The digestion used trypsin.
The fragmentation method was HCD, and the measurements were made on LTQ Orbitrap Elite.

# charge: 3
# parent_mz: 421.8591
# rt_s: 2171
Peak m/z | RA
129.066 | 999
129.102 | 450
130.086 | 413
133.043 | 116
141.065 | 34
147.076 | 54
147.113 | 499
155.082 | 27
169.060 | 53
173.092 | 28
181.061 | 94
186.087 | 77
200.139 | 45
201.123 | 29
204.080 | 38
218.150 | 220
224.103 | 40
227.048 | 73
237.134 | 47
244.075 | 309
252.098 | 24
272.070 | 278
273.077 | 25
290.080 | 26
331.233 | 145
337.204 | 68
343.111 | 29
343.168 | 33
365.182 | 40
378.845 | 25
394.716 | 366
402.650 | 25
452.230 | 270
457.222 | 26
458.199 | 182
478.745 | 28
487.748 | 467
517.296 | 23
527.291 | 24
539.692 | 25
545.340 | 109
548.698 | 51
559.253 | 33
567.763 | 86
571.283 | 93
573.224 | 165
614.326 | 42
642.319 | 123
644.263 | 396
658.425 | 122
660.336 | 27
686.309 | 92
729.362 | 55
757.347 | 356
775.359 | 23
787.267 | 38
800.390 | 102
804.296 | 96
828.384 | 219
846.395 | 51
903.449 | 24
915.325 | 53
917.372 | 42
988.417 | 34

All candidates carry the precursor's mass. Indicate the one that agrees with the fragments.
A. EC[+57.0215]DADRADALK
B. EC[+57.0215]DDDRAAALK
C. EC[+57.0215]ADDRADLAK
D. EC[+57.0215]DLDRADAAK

EC[+57.0215]ADDRADLAK, option C.

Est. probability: 99%
Labelled peaks:
ion	m/z
y1-H2O	129.102
y1-NH3	130.086
imm C(cam)	133.043
y1	147.113
y2-H2O	200.139
y2-NH3	201.123
y2	218.150
b2-H2O	272.070
b2	290.080
y3	331.233
y6^2+	337.204
y10^3+	378.845
y7^2+	394.716
y8^2+	452.230
int. ADDR	458.199
y9-H2O^2+	478.745
y9^2+	487.748
y5	517.296
y10-NH3^2+	559.253
y10^2+	567.763
y8	903.449
b8-H2O	915.325